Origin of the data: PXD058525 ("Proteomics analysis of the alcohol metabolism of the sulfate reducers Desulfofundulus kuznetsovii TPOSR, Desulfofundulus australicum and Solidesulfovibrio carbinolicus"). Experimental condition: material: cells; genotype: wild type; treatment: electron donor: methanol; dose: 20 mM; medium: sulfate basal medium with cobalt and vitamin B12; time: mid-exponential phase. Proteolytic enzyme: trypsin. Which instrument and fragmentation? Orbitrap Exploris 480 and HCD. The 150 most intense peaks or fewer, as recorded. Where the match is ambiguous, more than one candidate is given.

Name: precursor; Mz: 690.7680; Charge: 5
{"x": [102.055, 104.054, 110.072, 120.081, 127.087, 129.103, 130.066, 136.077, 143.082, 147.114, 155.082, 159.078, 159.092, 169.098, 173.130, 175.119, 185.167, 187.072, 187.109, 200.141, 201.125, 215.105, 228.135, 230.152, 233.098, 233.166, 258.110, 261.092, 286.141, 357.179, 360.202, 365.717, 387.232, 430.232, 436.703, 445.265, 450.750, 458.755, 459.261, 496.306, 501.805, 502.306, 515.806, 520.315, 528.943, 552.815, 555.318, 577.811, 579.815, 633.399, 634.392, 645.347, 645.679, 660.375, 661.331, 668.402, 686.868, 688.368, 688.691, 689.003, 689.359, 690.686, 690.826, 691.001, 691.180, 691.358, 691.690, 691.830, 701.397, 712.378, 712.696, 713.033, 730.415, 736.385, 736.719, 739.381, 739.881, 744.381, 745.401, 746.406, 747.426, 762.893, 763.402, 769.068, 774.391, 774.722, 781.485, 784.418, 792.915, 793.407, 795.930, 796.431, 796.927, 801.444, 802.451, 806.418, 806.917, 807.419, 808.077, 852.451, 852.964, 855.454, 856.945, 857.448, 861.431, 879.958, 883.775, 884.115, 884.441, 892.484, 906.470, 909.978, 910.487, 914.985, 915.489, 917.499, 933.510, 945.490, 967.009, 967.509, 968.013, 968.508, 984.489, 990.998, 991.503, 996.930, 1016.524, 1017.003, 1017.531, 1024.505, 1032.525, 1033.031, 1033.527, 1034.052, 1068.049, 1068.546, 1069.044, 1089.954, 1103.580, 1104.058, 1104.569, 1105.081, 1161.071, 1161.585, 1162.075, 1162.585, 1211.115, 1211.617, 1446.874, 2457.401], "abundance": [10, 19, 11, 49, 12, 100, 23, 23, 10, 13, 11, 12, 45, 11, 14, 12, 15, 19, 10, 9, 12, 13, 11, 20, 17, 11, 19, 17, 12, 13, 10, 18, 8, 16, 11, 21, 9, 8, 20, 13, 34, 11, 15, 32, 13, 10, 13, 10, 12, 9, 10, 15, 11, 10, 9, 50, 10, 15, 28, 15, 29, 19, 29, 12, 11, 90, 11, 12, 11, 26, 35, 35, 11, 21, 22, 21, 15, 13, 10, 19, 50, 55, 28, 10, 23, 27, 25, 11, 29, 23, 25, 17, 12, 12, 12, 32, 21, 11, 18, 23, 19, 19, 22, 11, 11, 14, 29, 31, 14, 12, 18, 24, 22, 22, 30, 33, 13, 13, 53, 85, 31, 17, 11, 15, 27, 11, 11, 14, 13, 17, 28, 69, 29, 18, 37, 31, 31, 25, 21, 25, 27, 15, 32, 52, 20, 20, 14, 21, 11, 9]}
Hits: {"KTPSKDFIIVDAAMNDLIRPSLYDSYHAIR": "99%"}
Calculated monoisotopic mass: 3448.7813 Da
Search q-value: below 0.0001
Protein match: Diaminopimelate decarboxylase (lysA, A0A4P6HKB5)
Location: 294-323
Ions assigned:
imm. M	104.054
imm. H	110.072
imm. F	120.081
imm. Y	136.077
y1	175.119
b2	230.152
internal DAA	258.110
internal TPS	286.141
internal VDAA	357.179
b8-NH3++	450.750
b8++	459.261
y4	496.306
b9++	515.806
y11++	661.331
internal PSKDFI	688.368
y17+++	688.691
y18+++	712.378
y12++	739.381
y12++ isotope	739.881
y6	746.406
y20+++	774.391
y20+++ isotope	774.722
y13++	795.930
y13++ isotope	796.431
y13++ 2nd isotope	796.927
y7	861.431
y15++	909.978
y15++ isotope	910.487
b8	917.499
y16++	967.009
y16++ isotope	967.509
y16++ 2nd isotope	968.013
y16++ 3rd isotope	968.508
y8	1024.505
y17++	1032.525
y17++ isotope	1033.031
y17++ 2nd isotope	1033.527
y18++	1068.049
y18++ isotope	1068.546
y18++ 2nd isotope	1069.044
y19++	1103.580
y20++	1161.071